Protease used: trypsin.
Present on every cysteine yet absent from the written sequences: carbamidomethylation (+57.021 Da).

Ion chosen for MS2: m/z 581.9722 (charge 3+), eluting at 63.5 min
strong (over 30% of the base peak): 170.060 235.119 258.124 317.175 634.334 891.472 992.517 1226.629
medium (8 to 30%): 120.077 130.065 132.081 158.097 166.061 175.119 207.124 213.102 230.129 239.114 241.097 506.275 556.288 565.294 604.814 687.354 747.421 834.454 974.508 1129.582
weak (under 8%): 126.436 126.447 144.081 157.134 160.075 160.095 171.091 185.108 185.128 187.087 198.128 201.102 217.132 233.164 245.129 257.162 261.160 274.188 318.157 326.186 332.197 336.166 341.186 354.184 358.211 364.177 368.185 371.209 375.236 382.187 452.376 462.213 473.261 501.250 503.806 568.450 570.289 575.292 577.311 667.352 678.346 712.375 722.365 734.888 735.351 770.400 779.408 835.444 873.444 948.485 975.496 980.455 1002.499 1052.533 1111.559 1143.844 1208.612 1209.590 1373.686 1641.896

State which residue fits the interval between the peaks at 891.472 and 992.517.
The interval measures 101.045 and matches threonine (T), residue mass 101.048.

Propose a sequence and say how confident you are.
WAIFPHTGSLGAMTVR (0.99)

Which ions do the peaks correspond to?
157.13 (internal AI-CO), 175.12 (y1), 185.13 (internal AI), 207.12 (internal PH-CO), 230.13 (a2), 233.16 (internal IF-CO), 235.12 (internal PH), 239.11 (internal HT), 245.13 (y4-NH3(2+)), 257.16 (y2-NH3), 258.12 (b2), 261.16 (internal IF), 274.19 (y2), 318.16 (internal PHT-H2O), 332.20 (internal AIF), 336.17 (internal PHT), 358.21 (y3-NH3), 371.21 (b3), 375.24 (y3), 382.19 (internal FPH), 506.28 (y4), 556.29 (y11-H2O(2+)), 565.29 (y11(2+)), 575.29 (b11-H2O(2+)), 577.31 (y5), 604.81 (y12-H2O(2+)), 634.33 (y6), 678.35 (y13-H2O(2+)), 687.35 (y13(2+)), 734.89 (y14-H2O(2+)), 747.42 (y7), 770.40 (y15-H2O(2+)), 779.41 (y15(2+)), 834.45 (y8), 891.47 (y9), 974.51 (y10-H2O), 975.50 (y10-NH3), 992.52 (y10), 1111.56 (y11-H2O), 1129.58 (y11), 1208.61 (y12-H2O), 1209.59 (y12-NH3), 1226.63 (y12), 1373.69 (y13)

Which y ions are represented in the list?
y1, y2, y3, y4, y5, y6, y7, y8, y9, y10, y11, y12, y13 and y15.

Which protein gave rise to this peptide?
Alpha-mannosidase (SMACR_00353, A0A8S8ZHH8), residues 940 to 955.

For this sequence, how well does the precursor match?
By calculation the m/z is 581.9715, which means an error of +1.2 ppm.